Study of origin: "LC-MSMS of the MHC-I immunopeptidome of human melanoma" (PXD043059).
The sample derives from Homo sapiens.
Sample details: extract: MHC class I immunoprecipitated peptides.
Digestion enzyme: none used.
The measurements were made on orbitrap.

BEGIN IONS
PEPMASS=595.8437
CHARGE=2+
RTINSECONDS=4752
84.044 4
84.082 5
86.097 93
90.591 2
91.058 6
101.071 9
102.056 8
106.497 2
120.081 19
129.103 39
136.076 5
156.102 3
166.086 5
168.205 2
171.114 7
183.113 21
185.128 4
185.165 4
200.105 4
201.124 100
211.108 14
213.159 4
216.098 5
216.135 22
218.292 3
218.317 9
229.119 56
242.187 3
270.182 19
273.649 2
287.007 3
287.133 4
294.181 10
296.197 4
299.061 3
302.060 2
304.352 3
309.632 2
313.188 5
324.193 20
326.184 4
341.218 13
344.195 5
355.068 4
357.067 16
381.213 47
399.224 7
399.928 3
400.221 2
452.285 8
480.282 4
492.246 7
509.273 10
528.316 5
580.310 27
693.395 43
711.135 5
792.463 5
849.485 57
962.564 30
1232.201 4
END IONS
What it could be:
* EVIGVLAQSKF (prob. 0.99)
PTMs: none; Precursor mass error: +1.8 ppm; Bonds covered: 9 of 10; From protein: Protein furry homolog-like (FRYL, O94915)
Annotated peaks: y1 (166.086), y2 (294.181), y3 (381.213), y4 (509.273), y5 (580.310), y6 (693.395), y7 (792.463), y8 (849.485), y9 (962.564), b2 (229.119), b4 (399.224), y4-NH3 (492.246), b2-H2O (211.108), b3-H2O (324.193), b5-H2O (480.282), a1 (102.056), a2 (201.124), IG internal (171.114), LA internal (185.128), VI-CO internal (185.165), AQ internal (200.105), VI internal (213.159), QS internal (216.098), SK internal (216.135), VIG internal (270.182), AQS internal (287.133), LAQ internal (313.188), QSK-H2O internal (326.184), GVLA internal (341.218), QSK internal (344.195), LAQS internal (400.221), imm E-H2O (84.044), imm K-NH3 (84.082), imm L/I (86.097), imm Q (101.071), imm F (120.081)